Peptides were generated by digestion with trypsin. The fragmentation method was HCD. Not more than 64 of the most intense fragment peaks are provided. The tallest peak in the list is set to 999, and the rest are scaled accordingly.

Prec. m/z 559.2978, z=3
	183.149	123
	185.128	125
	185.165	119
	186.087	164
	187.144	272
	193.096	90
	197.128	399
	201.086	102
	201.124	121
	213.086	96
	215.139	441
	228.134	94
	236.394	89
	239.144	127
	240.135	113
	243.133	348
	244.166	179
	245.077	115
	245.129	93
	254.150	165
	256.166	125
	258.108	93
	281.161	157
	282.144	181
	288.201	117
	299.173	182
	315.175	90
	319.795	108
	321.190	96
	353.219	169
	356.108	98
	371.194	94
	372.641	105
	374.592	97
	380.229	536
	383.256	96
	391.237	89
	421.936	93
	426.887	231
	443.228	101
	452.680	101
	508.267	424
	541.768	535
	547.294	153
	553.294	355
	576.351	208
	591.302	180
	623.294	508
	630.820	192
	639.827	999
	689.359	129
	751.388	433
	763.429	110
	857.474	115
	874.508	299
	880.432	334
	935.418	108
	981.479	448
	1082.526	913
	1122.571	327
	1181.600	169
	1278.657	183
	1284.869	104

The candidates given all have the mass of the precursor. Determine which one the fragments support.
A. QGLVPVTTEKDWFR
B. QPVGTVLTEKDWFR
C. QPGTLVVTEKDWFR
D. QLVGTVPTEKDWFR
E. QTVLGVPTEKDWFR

The peptide is QGLVPVTTEKDWFR (A).

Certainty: 0.99
Explained peaks: b2 186.087 | internal-VP 197.128 | internal-VT 201.124 | b3-H2O 281.161 | b3-NH3 282.144 | b3 299.173 | b4-H2O 380.229 | y3 508.267 | y8++ 541.768 | prec-H2O+++ 553.294 | b6-H2O 576.351 | y9++ 591.302 | y4 623.294 | y10-H2O++ 630.820 | y10++ 639.827 | y11++ 689.359 | y5 751.388 | y6 880.432 | y7 981.479 | y8 1082.526 | y9 1181.600 | y10 1278.657